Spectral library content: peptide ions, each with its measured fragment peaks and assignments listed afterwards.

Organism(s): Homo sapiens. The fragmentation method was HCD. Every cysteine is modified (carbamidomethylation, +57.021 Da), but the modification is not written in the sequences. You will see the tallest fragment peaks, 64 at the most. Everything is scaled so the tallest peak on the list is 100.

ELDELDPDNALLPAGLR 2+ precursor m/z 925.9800
175.119	4	y1
197.129	4	?
201.123	2	int LD-CO
215.139	9	a2
217.082	3	int DE-CO
225.123	7	b2-H2O
229.119	3	int LD
243.134	7	b2
245.077	27	int DE
311.200	2	?
312.156	3	?
327.129	2	int PDN
340.151	19	b3-H2O
345.225	4	y3
358.161	19	b3
398.168	5	int PDNA
416.260	2	y4
441.199	3	int LDPD
451.183	3	?
455.178	3	?
459.211	3	a4
469.194	14	b4-H2O
471.247	2	int LDEL
473.189	8	int DELD
483.256	2	?
487.205	16	b4
494.226	2	?
496.289	3	y5-NH3
511.251	4	int PDNAL
513.193	4	?
513.315	75	y5
536.273	3	?
555.269	3	?
564.268	2	?
568.825	6	y11++
572.295	4	a5
582.280	4	b5-H2O
600.288	4	b5
602.232	2	?
607.311	2	?
624.338	3	int PDNALL
626.286	2	?
626.399	20	y6
697.301	3	b6-H2O
715.316	8	b6
739.363	2	?
739.484	12	y7
810.519	8	y8
979.997	4	?
1039.594	4	y10
1094.460	3	b10-H2O
1096.475	2	?
1112.473	4	b10
1119.619	3	y11-NH3
1130.609	2	?
1136.644	100	y11
1225.565	3	b11
1251.672	38	y12
1321.628	2	b12-NH3
1338.646	2	b12
1364.753	9	y13
1493.798	2	y14
1494.804	2	y14 iso1
1608.832	3	y15
Probability: 99%

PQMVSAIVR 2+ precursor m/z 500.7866
110.072	21	?
115.088	23	?
120.082	17	?
129.103	25	?
130.087	8	?
136.077	16	?
143.118	4	?
147.114	11	?
158.093	8	y1-NH3
159.093	2	?
167.020	2	?
173.129	4	?
175.120	44	y1
183.114	4	?
185.129	2	int AI
185.166	5	int IV-CO
187.109	52	int VS
187.145	6	?
198.125	12	a2
199.182	6	?
200.140	4	?
201.125	6	?
207.114	7	?
213.160	4	int IV
225.099	4	?
225.125	5	?
226.120	60	b2
227.176	2	?
229.120	4	?
240.136	5	int VSA-H2O
242.151	20	?
242.188	5	?
246.157	6	?
251.152	2	?
257.162	6	y2-NH3
258.145	3	int VSA
260.198	21	?
271.179	5	?
272.162	4	int SAI
274.189	5	y2
296.199	2	?
355.236	4	?
357.161	11	b3
370.246	5	y3-NH3
371.177	4	?
371.230	8	int VSAI
387.274	6	y3
443.254	9	y8-H2O++
458.310	9	y4
484.291	2	?
492.274	5	prec-NH3++
545.344	44	y5
622.291	4	?
644.412	42	y6
660.333	4	?
683.354	2	?
686.415	2	?
774.428	4	?
775.454	100	y7
885.507	2	y8-H2O
886.486	21	y8-NH3
903.515	20	y8
978.537	10	?
979.526	7	?
Probability: 99%

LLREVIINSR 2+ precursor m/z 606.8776
110.072	58	?
112.088	12	imm. R-NH3
120.082	75	?
129.103	62	?
130.065	10	?
130.087	23	?
136.077	42	?
147.113	24	?
158.093	34	y1-NH3
159.092	54	?
167.020	9	?
169.134	24	?
175.120	93	y1
182.100	28	?
195.089	10	?
197.130	25	?
199.182	100	a2
207.113	9	?
227.177	28	b2
228.135	20	int IN
245.126	20	y2-NH3
249.125	24	?
253.166	19	?
262.152	11	y2
277.120	20	?
342.144	18	?
359.169	38	y3-NH3
366.250	11	b3-NH3
376.197	11	y3
383.280	27	b3
444.143	22	?
481.276	11	?
484.329	9	a4
485.281	9	y8-NH3++
489.281	39	y4
493.792	12	y8++
495.298	11	b4-NH3
496.265	60	?
512.321	18	b4
550.339	18	y9++
551.336	54	?
589.364	44	?
594.364	24	b5-NH3
597.873	45	prec-H2O++
598.368	52	prec-NH3++
602.367	60	y5
611.392	28	b5
696.480	30	a6
701.434	61	y6
724.480	79	b6
743.293	34	?
809.556	18	?
812.466	11	y7-H2O
830.478	98	y7
837.563	47	b7
951.605	37	b8
969.557	58	y8-NH3
986.391	10	?
1010.638	11	a9
1030.486	20	?
1031.502	9	?
1038.645	10	b9
1056.646	20	?
1073.567	24	?
Probability: 99%

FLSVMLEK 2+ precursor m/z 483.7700
120.081	98	imm. F
129.102	4	y1-H2O
130.086	2	y1-NH3
147.113	6	y1
159.112	3	int SV-CO
187.107	8	int SV
201.123	1	int LS
217.137	3	int ML-CO
231.116	2	int VM
233.165	86	a2
240.134	3	?
243.134	3	int LE
245.132	4	int ML
258.145	9	y2-H2O
261.160	16	b2
273.126	5	?
276.155	13	y2
282.181	2	int LSV-H2O
300.137	1	int SVM-H2O
300.191	1	int LSV
318.148	22	int SVM
330.182	3	b3-H2O
348.192	2	b3
374.174	5	int MLE
389.239	15	y3
403.236	3	?
413.221	3	?
429.240	1	?
431.232	9	int LSVM
447.190	1	?
474.763	1	prec-H2O++
520.280	20	y4
532.279	2	?
542.263	3	?
560.277	4	?
619.348	9	y5
688.369	3	y6-H2O
706.379	100	y6
716.362	2	?
801.454	4	y7-H2O
819.463	17	y7
Probability: 99%

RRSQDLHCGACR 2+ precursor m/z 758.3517
112.087	2	imm. R-NH3
157.108	3	y1-H2O
175.118	8	y1
198.886	1	?
198.898	3	?
271.186	2	?
296.181	2	b2-NH3
313.208	5	b2
331.218	1	?
528.298	2	b4
529.284	2	?
545.323	3	?
546.309	1	?
600.289	1	?
601.304	1	?
623.235	1	y5
625.314	1	b5-H2O
625.791	1	?
626.296	9	b5-NH3
634.797	3	?
643.325	12	b5
667.341	2	?
671.295	3	b11++
671.792	6	y11-NH3++
679.808	2	?
680.301	38	y11++
682.830	2	?
692.338	2	?
694.835	2	?
695.332	3	?
703.842	12	?
704.338	17	?
707.323	1	?
712.847	44	?
719.329	2	?
719.823	6	?
728.335	18	?
732.324	1	?
732.815	2	?
737.340	24	?
740.334	2	?
740.834	11	?
741.328	16	?
743.345	5	?
749.346	28	prec-H2O++
749.839	100	prec-NH3++
760.292	2	y6
782.369	1	?
856.351	2	y7-NH3
873.378	26	y7
971.377	2	y8-NH3
988.402	2	y8
1185.486	3	y10-H2O
1203.494	6	y10
1210.477	1	?
1250.568	3	?
1341.580	1	b11
1359.588	2	y11
Probability: 99%